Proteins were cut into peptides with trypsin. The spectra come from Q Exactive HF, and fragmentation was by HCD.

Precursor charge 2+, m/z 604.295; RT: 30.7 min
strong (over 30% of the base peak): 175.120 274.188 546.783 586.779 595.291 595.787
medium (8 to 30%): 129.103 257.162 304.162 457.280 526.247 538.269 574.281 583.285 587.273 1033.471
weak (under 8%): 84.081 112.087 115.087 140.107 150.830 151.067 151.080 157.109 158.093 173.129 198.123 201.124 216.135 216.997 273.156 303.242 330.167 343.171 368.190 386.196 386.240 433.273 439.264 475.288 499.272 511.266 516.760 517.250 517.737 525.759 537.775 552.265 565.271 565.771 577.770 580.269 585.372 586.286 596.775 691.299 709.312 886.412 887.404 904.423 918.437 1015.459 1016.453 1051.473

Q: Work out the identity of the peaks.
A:
y1+ +R: 175.120
y2+ +E: 304.162
y4+ +FE: 580.269
y5+ +E: 709.312
y7++ +RR: 511.266
y8++ +A: 546.783
b3+ +DAR: 343.171
b4+ +R: 499.272
b7+ +EFE: 904.423
b8+ +E: 1033.471
y1-H2O+: 157.109
y1-NH3+: 158.093
y5-H2O+: 691.299
y8-H2O++: 537.775
y8-NH3++: 538.269
b7-H2O+: 886.412
b7-NH3+: 887.404
b8-H2O+: 1015.459
b8-NH3+: 1016.453
p-H2O++: 595.291
p-NH3++: 595.787
immonium R-NH3: 112.087

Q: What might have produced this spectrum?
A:
1. DARREFEER | 0.99

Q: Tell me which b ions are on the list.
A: b3, b4, b7 and b8.

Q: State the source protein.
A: 3-mercaptopyruvate sulfurtransferase (MPST, P25325), residues 44 to 52.